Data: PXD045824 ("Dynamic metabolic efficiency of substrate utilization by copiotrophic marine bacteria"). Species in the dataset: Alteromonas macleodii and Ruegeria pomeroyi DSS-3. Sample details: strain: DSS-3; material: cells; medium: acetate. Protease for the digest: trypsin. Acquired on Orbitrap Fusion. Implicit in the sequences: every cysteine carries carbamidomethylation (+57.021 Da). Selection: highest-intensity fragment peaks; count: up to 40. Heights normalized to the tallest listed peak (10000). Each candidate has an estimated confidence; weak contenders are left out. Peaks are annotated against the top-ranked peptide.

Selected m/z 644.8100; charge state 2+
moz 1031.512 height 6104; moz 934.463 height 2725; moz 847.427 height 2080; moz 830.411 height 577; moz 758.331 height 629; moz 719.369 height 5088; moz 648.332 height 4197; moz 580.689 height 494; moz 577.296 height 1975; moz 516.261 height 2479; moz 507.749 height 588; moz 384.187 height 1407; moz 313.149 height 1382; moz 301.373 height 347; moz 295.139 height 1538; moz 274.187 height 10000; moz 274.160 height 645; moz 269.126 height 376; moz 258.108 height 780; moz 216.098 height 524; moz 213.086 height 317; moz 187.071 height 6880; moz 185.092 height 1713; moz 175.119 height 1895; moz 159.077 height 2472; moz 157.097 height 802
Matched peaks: 157.097 int. PS-CO; 159.077 a2; 175.119 y1; 185.092 int. PS; 187.071 b2; 216.098 int. SQ; 258.108 b3; 274.187 y2; 295.139 int. PSQ-H2O; 313.149 int. PSQ; 384.187 int. APSQ; 507.749 y10-NH3++; 516.261 y10++; 577.296 y5; 648.332 y6; 719.369 y7; 847.427 y8; 934.463 y9; 1031.512 y10
Rank 1: DAAPSQAASTDVR (very high, 99%)
Theoretical neutral mass: 1287.6055 Da
Mass error: -0.0 ppm
Intensity explained: 94%
Bonds covered: 9 of 12
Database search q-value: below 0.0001
Protein's organism: Ruegeria pomeroyi
Neutral mass: 1287.605 Da
Stretches of unproven order: D1-A2, S9-D11